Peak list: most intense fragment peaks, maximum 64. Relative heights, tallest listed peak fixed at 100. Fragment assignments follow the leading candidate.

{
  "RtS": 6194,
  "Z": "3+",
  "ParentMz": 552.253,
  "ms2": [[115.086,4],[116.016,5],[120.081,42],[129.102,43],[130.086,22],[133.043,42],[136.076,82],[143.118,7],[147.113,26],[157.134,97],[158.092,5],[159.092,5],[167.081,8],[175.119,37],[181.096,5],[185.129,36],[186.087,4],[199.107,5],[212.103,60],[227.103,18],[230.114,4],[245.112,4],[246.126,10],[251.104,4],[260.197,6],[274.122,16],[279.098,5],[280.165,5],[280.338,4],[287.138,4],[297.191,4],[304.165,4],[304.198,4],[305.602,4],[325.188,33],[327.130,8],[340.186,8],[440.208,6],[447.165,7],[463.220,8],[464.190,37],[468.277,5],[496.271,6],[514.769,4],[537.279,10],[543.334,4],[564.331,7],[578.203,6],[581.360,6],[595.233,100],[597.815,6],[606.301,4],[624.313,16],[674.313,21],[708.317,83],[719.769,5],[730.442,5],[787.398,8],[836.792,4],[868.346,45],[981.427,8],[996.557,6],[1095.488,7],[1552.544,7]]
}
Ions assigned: 595.233 is y4; 157.134 is a2; 708.317 is y5; 136.076 is Y immonium; 212.103 is int(PN); 868.346 is y6; 133.043 is C(cam) immonium; 175.119 is y1; 464.190 is y3; 185.129 is b2; 325.188 is int(PNL); 674.313 is b6; 274.122 is int(LC[Carbamidomethyl]); 246.126 is int(LC[Carbamidomethyl]-CO); 327.130 is int(DPN); 981.427 is y7; 463.220 is b4; 787.398 is b7; 447.165 is y3-NH3; 1095.488 is y8; 578.203 is y4-NH3; 158.092 is y1-NH3; 279.098 is int(YD); 304.165 is y2; 251.104 is int(YD-CO); 287.138 is y2-NH3
Likeliest peptide: ALYDPNLC[Carbamidomethyl]IMC[Carbamidomethyl]ER - confident
Cleavages seen: 10 of 12
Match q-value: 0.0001
Precursor neutral mass: 1653.737 Da
Stretches of unproven order: A1-L2, Y3-D4

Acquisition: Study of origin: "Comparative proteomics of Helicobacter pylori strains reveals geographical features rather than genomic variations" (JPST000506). Experimental condition: organism: Helicobacter pylori. Protein digestion was performed with trypsin.